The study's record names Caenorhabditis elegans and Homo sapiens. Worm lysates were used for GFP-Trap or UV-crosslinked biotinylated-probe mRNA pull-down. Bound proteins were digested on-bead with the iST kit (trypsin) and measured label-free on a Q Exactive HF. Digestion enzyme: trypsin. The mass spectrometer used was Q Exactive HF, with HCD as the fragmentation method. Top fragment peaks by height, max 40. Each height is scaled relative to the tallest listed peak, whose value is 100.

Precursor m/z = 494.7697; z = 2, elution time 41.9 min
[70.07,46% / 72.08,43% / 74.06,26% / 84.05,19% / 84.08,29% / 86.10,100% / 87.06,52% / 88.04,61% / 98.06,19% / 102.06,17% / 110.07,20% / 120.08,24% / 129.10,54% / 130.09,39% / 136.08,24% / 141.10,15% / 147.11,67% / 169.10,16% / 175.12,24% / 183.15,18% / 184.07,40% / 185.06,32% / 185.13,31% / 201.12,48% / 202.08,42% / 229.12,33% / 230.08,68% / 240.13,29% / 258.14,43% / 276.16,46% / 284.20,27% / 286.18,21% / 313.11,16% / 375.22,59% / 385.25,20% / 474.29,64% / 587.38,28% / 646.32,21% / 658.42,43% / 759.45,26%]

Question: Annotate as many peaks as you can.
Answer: 72.08 [imm(V)]; 74.06 [imm(T)]; 84.05 [imm(E-H2O)]; 84.08 [imm(K-NH3)]; 86.10 [imm(L/I)]; 87.06 [a_1]; 88.04 [imm(D)]; 102.06 [imm(E)]; 129.10 [y_1-H2O]; 130.09 [y_1-NH3]; 147.11 [y_1]; 185.13 [int AI]; 201.12 [int VE-CO]; 202.08 [a_2]; 229.12 [int VE]; 230.08 [b_2]; 258.14 [y_2-H2O]; 276.16 [y_2]; 284.20 [int AIV]; 286.18 [int TAI]; 313.11 [b_3-H2O]; 375.22 [y_3]; 385.25 [int TAIV]; 474.29 [y_4]; 587.38 [y_5]; 658.42 [y_6]; 759.45 [y_7]

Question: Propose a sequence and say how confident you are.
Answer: NDTAIVVEK (confidence 99%)